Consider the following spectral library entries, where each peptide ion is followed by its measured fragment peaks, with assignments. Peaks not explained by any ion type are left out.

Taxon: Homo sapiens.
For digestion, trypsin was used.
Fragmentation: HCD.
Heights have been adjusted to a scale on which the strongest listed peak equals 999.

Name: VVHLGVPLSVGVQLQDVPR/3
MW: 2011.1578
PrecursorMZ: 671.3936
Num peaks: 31
157.097 112 internal-GV
159.113 164 internal-SV-CO
171.112 140 internal-LG
175.119 325 y1
183.150 112 internal-PL-CO
187.108 108 internal-SV
201.123 212 internal-LS
211.145 150 internal-PL
237.135 225 internal-VH
244.129 101 internal-SVG
255.144 111 y2-NH3
272.172 578 y2
336.204 180 b3
351.722 134 b7²⁺
371.239 372 y3
419.231 208 y7-H2O²⁺
451.778 145 b9²⁺
478.315 103 a5
486.267 220 y4
506.309 290 b5
529.825 115 b11²⁺
605.376 999 b6
614.332 572 y5
727.406 812 y6
838.445 203 y7-NH3
855.468 782 y7
884.541 279 b9-H2O
902.552 202 b9
954.549 146 y8
1011.552 685 y9
1058.640 324 b11
Confidence: confident, 99%